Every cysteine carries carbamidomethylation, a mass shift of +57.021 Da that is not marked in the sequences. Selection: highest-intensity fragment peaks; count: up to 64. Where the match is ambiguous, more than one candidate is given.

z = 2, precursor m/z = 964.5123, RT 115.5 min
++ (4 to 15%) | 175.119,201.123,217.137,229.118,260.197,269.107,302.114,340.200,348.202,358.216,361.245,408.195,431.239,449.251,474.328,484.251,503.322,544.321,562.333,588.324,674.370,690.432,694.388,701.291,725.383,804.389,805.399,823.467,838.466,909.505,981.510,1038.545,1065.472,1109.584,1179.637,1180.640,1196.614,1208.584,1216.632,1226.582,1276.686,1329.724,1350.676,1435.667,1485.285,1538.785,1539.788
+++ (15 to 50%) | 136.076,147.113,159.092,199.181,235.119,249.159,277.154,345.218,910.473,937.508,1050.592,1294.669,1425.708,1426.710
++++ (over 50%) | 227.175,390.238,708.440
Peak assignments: 147.113 y1 +K | 260.197 y2 +I | 361.245 y3 +T | 474.328 y4 +L | 708.440 y6 +PH | 823.467 y7 +D | 937.508 y8 +N | 1050.592 y9 +I | 1179.637 y10 +E | 1294.669 y11 +D | 1425.708 y12 +M | 1538.785 y13 +L | 227.175 b2 +IL | 390.238 b3 +Y | 503.322 b4 +L | 690.432 y6-H2O | 199.181 a2 | 235.119 int(PH) | 249.159 int(LY-CO) | 277.154 int(LY) | 348.202 int(PHL) | 408.195 int(YLM) | 449.251 int(PHLT) | 562.333 int(PHLTI) | 136.076 Y immonium | 1180.640 y10 isotope | 1426.710 y12 isotope | 1539.788 y13 isotope
Proposed peptide: ILYLMDEINDPHLTIK (near certain)
Mods: none
Calculated mass: 1927.0125 Da
Mass error: -1.3 ppm
Bonds covered: 13 of 15
Neutral mass: 1927.010 Da
Residues whose order the peaks leave open: P11-H12

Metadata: The biological source of the sample is Dicentrarchus labrax. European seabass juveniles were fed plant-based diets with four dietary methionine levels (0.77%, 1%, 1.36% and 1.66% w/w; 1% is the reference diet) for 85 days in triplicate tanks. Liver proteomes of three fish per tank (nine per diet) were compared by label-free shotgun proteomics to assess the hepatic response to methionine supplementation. The sample: material: liver; time: 85 days of feeding. Digestion enzyme: trypsin. Data acquired on Q Exactive.